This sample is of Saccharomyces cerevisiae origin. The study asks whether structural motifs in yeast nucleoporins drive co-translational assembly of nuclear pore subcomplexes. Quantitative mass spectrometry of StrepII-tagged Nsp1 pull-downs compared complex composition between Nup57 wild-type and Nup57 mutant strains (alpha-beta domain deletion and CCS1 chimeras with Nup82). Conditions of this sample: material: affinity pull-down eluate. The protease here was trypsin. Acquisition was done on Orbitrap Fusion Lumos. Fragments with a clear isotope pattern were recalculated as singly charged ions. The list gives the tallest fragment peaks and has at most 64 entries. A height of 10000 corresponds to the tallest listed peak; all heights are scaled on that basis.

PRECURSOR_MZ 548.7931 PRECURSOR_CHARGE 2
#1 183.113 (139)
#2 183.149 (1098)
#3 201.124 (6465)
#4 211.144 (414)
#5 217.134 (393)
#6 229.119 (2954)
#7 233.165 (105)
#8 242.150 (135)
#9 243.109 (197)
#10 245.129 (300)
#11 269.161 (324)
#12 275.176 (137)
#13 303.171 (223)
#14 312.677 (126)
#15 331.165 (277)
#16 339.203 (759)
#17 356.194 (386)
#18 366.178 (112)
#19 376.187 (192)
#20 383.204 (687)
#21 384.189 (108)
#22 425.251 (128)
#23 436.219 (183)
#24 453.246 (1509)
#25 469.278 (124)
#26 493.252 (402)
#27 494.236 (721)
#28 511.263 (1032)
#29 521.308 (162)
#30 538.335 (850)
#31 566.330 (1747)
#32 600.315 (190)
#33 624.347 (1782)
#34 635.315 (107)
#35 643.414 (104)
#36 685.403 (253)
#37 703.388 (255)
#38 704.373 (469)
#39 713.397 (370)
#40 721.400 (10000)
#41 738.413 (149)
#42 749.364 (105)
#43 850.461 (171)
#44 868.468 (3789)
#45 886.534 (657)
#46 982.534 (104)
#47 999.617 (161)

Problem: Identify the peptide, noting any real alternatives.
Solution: DIFPLQNIH
Confidence: high, 99%

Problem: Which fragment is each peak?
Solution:
183.15 internal PL-CO
201.12 a2
211.14 internal PL
217.13 internal FP-CO
229.12 b2
242.15 internal LQ
243.11 internal QN
245.13 internal FP
269.16 y2
312.68 y5 2+
339.20 internal PLQ
356.19 internal LQN
366.18 y3-NH3
376.19 b3
383.20 y3
453.25 internal PLQN
469.28 internal LQNI
493.25 y4-H2O
494.24 y4-NH3
511.26 y4
566.33 internal PLQNI
624.35 y5
704.37 y6-NH3
721.40 y6
868.47 y7